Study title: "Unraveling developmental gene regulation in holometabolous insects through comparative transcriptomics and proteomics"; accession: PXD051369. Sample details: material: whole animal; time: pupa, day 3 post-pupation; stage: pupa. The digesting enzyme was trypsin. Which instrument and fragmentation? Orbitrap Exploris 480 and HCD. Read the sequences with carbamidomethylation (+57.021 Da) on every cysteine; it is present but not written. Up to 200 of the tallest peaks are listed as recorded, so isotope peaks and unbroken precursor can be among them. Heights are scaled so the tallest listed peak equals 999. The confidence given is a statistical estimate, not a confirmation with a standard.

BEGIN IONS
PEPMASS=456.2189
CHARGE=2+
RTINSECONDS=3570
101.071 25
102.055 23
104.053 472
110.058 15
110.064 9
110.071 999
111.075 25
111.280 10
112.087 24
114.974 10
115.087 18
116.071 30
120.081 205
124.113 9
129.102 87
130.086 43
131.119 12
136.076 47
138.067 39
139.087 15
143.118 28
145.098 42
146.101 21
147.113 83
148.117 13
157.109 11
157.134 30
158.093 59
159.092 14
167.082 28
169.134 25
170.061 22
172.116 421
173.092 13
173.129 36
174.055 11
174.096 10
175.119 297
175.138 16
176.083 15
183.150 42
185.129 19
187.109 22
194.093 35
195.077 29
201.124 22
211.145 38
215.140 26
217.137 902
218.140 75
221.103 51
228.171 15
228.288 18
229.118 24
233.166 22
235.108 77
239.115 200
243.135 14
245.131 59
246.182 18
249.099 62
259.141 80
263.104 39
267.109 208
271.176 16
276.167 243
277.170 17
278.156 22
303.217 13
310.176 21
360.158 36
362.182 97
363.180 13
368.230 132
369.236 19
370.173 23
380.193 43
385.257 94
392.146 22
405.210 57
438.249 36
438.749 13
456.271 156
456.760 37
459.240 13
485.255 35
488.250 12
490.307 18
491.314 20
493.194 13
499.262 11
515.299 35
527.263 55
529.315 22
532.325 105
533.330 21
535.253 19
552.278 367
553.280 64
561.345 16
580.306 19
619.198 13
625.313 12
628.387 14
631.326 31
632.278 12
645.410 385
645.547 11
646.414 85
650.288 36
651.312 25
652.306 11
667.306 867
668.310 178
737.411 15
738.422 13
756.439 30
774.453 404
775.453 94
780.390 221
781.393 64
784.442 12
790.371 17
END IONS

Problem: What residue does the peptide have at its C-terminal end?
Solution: Arginine, R.

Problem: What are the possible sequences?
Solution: MIDFETR (99%)

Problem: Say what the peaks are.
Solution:
imm(E) 102.055
imm(M) 104.053
imm(R-NH3) 112.087
imm(F) 120.081
y1-H2O 157.109
y1-NH3 158.093
y1 175.119
int. ID-CO 201.124
a2 217.137
a2 iso1 218.140
int. ID 229.118
int. DF-CO 235.108
b2 245.131
y2-NH3 259.141
int. DF 263.104
y2 276.167
y2 iso1 277.170
b3 360.158
int. DFE 392.146
y3 405.210
int. DFET 493.194
y4-NH3 535.253
y4 552.278
y4 iso1 553.280
y5 667.306
y5 iso1 668.310
y6 780.390
y6 iso1 781.393

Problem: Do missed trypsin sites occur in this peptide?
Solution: None present.

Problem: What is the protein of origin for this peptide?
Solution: N-acetylneuraminate lyase (A0A8R2AJ50), residues 1 to 7.

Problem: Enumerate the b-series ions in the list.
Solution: b2 and b3.

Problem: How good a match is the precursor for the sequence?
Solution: Error +1.5 ppm vs. calculated m/z 456.2182.